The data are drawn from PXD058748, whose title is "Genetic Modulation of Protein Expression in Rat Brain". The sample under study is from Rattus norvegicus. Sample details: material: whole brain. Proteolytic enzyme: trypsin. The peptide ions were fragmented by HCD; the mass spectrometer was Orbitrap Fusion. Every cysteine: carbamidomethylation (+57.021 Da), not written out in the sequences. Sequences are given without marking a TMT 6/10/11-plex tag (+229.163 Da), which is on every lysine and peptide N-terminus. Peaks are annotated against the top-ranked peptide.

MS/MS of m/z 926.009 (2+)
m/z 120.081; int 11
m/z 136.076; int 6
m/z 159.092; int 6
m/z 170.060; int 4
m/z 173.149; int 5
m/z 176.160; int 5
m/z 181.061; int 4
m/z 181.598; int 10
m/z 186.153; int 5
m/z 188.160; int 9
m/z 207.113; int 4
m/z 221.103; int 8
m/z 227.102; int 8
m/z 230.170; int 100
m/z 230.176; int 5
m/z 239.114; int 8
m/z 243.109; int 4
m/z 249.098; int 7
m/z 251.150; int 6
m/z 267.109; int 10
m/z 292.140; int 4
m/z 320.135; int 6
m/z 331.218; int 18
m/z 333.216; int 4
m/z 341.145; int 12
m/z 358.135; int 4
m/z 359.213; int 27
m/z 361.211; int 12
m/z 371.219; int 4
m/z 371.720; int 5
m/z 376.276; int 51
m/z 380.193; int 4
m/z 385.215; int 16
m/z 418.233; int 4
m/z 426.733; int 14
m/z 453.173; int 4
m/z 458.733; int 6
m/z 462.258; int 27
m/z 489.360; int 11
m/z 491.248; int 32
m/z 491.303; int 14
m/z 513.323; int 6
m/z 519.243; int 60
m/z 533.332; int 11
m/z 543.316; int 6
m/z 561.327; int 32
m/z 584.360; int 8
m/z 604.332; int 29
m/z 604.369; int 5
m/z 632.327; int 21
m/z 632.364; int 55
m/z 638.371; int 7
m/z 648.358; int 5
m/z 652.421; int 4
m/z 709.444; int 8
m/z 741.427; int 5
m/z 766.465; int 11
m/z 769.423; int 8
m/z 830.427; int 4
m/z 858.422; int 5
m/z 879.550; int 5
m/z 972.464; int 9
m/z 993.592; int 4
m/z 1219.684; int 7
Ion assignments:
mz,ion
376.276,y1+
489.360,y2+
652.421,y3+
709.444,y4+
766.465,y5+
879.550,y6+
993.592,y7+
1219.684,y9+
359.213,b1+
519.243,b2+
632.327,b3+
858.422,b5+
972.464,b6+
331.218,a1+
491.248,a2+
604.332,a3+
830.427,a5+
341.145,internal PEN
136.076,immonium Y
230.170,whole tag
Putative peptide: ECLPENLGGYIK (firm, 99%)
Mods: only the fixed ones
Matched intensity: 52%
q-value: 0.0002
Protein match: Tyrosine-protein phosphatase non-receptor type 9 (Ptpn9, Q641Z2)
Location: 229-240
Species: Rattus norvegicus
Measured neutral mass: 1850.003 Da
Order taken from the database: P4-E5